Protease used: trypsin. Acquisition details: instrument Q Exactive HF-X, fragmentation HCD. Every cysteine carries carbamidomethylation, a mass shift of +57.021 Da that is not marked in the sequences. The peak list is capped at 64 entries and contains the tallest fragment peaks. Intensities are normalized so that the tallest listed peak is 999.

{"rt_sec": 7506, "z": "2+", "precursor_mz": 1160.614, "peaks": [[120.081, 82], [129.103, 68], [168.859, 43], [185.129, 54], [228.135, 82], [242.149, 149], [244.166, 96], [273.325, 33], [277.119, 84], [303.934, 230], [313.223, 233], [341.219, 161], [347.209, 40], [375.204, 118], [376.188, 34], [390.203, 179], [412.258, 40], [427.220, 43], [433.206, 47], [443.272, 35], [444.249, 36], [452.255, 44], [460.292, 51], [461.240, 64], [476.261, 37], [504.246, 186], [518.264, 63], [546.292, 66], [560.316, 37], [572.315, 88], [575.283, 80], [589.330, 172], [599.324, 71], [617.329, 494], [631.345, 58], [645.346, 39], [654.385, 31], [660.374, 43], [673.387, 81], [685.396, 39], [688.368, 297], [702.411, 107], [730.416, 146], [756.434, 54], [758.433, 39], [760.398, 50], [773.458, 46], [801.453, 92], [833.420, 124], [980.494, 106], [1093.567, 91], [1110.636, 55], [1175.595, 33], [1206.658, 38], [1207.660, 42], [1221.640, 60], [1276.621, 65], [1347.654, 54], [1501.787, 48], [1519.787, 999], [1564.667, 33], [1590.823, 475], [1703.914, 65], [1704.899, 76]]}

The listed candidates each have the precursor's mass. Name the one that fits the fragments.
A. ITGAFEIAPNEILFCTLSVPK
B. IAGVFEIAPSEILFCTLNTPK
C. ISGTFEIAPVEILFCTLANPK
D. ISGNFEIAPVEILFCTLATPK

B = IAGVFEIAPSEILFCTLNTPK. Counting the matched b and y ions gives 2 for A, 16 for B, 2 for C and 1 for D.

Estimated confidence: 99%
Marked peaks:
* 244.166 = y2
* 673.387 = y6
* 833.420 = y7
* 980.494 = y8
* 1093.567 = y9
* 1206.658 = y10
* 1519.787 = y13
* 760.398 = y13(2+)
* 1590.823 = y14
* 1703.914 = y15
* 185.129 = b2
* 242.149 = b3
* 341.219 = b4
* 617.329 = b6
* 730.416 = b7
* 801.453 = b8
* 129.103 = y1-H2O
* 1501.787 = y13-H2O
* 599.324 = b6-H2O
* 313.223 = a4
* 773.458 = a8
* 228.135 = internal LN
* 277.119 = internal FE
* 375.204 = internal AGVF
* 376.188 = internal VFE
* 390.203 = internal FEI
* 427.220 = internal PSEI
* 433.206 = internal GVFE
* 461.240 = internal FEIA
* 120.081 = imm F
* 1207.660 = y10+i